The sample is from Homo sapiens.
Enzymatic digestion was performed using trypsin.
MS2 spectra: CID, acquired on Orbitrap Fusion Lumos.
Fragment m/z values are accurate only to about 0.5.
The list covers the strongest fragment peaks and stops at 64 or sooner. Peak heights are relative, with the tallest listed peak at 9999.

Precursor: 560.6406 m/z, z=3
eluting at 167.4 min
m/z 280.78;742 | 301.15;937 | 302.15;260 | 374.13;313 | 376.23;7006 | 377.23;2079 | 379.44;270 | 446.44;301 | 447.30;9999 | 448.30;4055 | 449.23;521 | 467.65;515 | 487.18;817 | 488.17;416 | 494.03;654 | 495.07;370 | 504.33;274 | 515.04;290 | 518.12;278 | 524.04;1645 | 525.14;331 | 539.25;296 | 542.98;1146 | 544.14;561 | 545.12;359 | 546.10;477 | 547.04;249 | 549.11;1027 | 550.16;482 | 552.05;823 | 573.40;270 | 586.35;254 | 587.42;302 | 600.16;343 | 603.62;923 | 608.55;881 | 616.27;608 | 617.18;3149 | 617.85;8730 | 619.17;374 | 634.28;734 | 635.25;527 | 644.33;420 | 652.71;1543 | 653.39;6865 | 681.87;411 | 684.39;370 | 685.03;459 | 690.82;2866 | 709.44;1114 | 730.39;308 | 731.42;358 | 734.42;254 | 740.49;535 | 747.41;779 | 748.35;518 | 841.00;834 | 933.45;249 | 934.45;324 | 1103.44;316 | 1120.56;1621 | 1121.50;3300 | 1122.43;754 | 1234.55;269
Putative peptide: NSVFSVLDEEIAK(tmt) (confidence 0.99)
Molecular formula: C72[13C]4H123N16[15N]O25 | Monoisotopic mass: 1678.8981 Da | Error: +1.1 ppm | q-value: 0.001 | Species: Homo sapiens | Precursor neutral mass: 1678.900 Da | Residues whose order the peaks leave open: N1-V3, F4-S5, D8-E10
Assignments: y3++ = 280.78 | b3 = 301.15 | y1 = 376.23 | y1 isotope = 377.23 | y2 = 447.30 | b9-H2O++ = 487.18 | y7++ = 524.04 | b10-H2O++ = 552.05 | y8++ = 573.40 | b11-H2O++ or y9-NH3++ = 608.55 | b6-H2O = 616.27 | y9++ or b11++ = 617.18 | b6 = 634.28 | b12++ = 652.71 | y10++ = 690.82 | b7-NH3 = 730.39 | b7 = 747.41 | y6 = 933.45 | b10 = 1120.56